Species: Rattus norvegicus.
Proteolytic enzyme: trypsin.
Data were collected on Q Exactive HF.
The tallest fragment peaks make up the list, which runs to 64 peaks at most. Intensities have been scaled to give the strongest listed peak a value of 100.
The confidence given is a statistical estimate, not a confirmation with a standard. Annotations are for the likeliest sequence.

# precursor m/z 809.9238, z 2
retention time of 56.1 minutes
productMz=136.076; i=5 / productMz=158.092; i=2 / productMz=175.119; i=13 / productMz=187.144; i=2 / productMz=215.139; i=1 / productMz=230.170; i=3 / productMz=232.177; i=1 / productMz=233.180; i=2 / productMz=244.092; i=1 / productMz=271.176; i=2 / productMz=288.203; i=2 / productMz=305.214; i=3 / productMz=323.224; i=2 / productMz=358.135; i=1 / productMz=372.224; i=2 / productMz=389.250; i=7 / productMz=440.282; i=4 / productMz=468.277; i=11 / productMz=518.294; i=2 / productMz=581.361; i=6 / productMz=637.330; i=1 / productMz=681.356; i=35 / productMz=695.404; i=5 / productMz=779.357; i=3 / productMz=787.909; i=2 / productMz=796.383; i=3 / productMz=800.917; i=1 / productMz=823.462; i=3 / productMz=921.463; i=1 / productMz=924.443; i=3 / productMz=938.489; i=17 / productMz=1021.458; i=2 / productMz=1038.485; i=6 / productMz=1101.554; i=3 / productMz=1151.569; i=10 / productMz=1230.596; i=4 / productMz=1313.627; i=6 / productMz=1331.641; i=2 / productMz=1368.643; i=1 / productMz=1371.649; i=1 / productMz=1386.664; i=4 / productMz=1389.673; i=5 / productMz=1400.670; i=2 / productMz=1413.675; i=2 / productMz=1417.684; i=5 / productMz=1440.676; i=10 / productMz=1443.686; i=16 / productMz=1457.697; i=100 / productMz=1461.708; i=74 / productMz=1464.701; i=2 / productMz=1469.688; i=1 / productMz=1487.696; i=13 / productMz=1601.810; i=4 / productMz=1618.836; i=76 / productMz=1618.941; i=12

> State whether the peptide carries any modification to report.
Yes. Mods: a TMTpro tag on the N-terminus.

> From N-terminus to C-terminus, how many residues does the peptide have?
Residue count: 10.

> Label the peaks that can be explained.
ion	m/z
imm(Y)	136.08
y_1-NH3	158.09
y_1	175.12
y_2-NH3	271.18
y_2	288.20
tag ion	305.21
internal NQD	358.14
y_3-NH3	372.22
y_3	389.25
a_1	440.28
b_1	468.28
y_4	518.29
b_2	581.36
y_5	681.36
b_3	695.40
y_6-NH3	779.36
y_6	796.38
parent-H2O++	800.92
b_4	823.46
b_5-NH3	921.46
y_7	924.44
b_5	938.49
y_8-NH3	1021.46
y_8	1038.49
b_6	1101.55
y_9	1151.57
b_7	1230.60
b_8-H2O	1313.63
b_8	1331.64
parent	1618.84

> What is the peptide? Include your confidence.
(tmtpro)-YLNQDYETLR (confidence 0.99)

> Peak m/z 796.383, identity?
The signal at m/z 796.383 is annotated y_6: the last 6 residues (DYETLR), charge 1+.